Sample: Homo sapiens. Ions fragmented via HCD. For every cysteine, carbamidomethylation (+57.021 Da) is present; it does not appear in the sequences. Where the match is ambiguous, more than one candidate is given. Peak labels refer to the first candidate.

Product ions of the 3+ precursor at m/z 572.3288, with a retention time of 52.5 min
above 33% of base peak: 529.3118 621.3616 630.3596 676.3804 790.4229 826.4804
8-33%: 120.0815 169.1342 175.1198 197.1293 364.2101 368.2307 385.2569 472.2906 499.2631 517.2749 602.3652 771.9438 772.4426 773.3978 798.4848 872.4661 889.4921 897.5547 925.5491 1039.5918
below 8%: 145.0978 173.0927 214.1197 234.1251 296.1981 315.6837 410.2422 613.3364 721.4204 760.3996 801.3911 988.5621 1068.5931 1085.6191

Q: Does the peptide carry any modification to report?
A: No reportable modification.

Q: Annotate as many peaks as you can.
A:
- 175.12: y1 +R
- 385.26: y3 +PL
- 472.29: y4 +S
- 529.31: y5 +G
- 676.38: y6 +F
- 790.42: y7 +N
- 889.49: y8 +V
- 988.56: y9 +V
- 1085.62: y10 +P
- 517.27: b5
- 630.36: b6 +L
- 315.68: b6^2+
- 364.21: b7^2+ +P
- 826.48: b8 +V
- 925.55: b9 +V
- 1039.59: b10 +N
- 368.23: y3-NH3
- 773.40: y7-NH3
- 872.47: y8-NH3
- 1068.59: y10-NH3
- 499.26: b5-H2O
- 613.34: b6-NH3
- 602.37: a6
- 798.48: a8
- 897.55: a9
- 145.10: internal TA-CO
- 169.13: internal PV-CO
- 173.09: internal TA
- 197.13: internal PV
- 214.12: internal VN
- 296.20: internal PVV
- 410.24: internal PVVN
- 120.08: immonium F

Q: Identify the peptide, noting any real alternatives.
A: RTATSLPVVNFGSPLR
Probability correct: 0.99

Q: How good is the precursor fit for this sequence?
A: The deviation from the calculated m/z of 572.3248 is +7.0 ppm.

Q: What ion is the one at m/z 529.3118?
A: m/z 529.3118 = y5; the last 5 residues (GSPLR), charge 1+.

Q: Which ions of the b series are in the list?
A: b5, b6, b7, b8, b9 and b10.

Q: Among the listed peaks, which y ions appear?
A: y1, y3, y4, y5, y6, y7, y8, y9 and y10.